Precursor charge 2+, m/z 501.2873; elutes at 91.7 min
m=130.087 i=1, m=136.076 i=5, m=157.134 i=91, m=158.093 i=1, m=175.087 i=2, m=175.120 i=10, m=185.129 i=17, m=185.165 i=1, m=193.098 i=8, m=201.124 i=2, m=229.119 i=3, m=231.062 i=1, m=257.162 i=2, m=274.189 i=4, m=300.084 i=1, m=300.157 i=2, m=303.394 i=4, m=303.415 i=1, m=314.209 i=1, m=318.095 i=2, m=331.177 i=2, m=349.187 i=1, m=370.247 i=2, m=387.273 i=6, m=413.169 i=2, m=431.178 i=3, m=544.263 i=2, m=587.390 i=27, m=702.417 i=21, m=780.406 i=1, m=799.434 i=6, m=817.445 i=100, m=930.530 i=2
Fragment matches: {"y7": 817.445, "a2": 157.134, "y5": 587.390, "y6": 702.417, "b2": 185.129, "y1": 175.120, "y7-H2O": 799.434, "y3": 387.273, "y2": 274.189, "int IDDS": 431.178, "int ID": 229.119, "int SL": 201.124, "y3-NH3": 370.247, "y2-NH3": 257.162, "int DDS": 318.095, "b3": 300.157, "y8": 930.530, "int DDS-H2O": 300.084, "int DD": 231.062, "y1-NH3": 158.093, "int SLL": 314.209}
Peptide matches:
1. AIDDSLLVR [99%]
Modified residues: none | Formula: C43H76N12O15 | Calculated monoisotopic mass: 1000.5553 Da | Precursor mass error: +4.7 ppm | Share of listed intensity explained: 90% | Backbone bonds with an ion: 7 of 8 | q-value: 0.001 | Protein's organism: Drosophila melanogaster | Neutral mass: 1000.560 Da | Termini: one end was not made by the enzyme

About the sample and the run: The sample analysed here came from Drosophila melanogaster. The peptides result from digestion with trypsin. Note that fragmentation was by HCD.